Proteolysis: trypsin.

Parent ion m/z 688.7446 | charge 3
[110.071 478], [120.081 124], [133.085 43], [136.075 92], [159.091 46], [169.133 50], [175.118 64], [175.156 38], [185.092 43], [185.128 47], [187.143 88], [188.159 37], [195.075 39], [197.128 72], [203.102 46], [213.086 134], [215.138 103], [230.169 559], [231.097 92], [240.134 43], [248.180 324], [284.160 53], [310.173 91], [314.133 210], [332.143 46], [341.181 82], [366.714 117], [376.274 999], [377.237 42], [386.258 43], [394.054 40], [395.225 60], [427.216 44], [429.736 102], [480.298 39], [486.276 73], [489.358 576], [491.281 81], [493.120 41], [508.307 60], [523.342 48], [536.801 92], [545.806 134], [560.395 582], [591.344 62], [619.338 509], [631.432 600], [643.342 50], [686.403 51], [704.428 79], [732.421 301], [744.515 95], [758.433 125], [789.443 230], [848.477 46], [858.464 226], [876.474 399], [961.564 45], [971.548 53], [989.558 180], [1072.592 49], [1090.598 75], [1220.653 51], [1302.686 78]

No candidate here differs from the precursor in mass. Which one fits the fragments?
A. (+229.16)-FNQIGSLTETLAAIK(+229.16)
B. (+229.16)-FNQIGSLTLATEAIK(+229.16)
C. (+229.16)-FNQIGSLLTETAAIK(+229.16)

Choice A, (+229.16)-FNQIGSLTETLAAIK(+229.16). The number of matched b and y ions is 13 for A, 11 for B and 11 for C.

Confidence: high
Identified fragments: 376.274 is y1, 631.432 is y4, 560.395 is y3, 489.358 is y2, 230.169 is whole tag, 619.338 is b3, 876.474 is b6, 732.421 is b4, 789.443 is b5, 858.464 is b6-H2O, 314.133 is internal-TET-H2O, 989.558 is b7, 213.086 is internal-TE-H2O, 120.081 is immonium F, 215.138 is internal-LT, 744.515 is y5, 231.097 is internal-TE, 187.143 is internal-LT-CO, 491.281 is b2, 704.428 is a4, 1302.686 is b10-H2O, 1090.598 is b8, 197.128 is internal-LT-H2O, 591.344 is a3, 971.548 is b7-H2O, 1072.592 is b8-H2O, 185.128 is internal-LA, 848.477 is a6, 332.143 is internal-TET, 203.102 is internal-TE-CO, 961.564 is a7, 377.237 is b1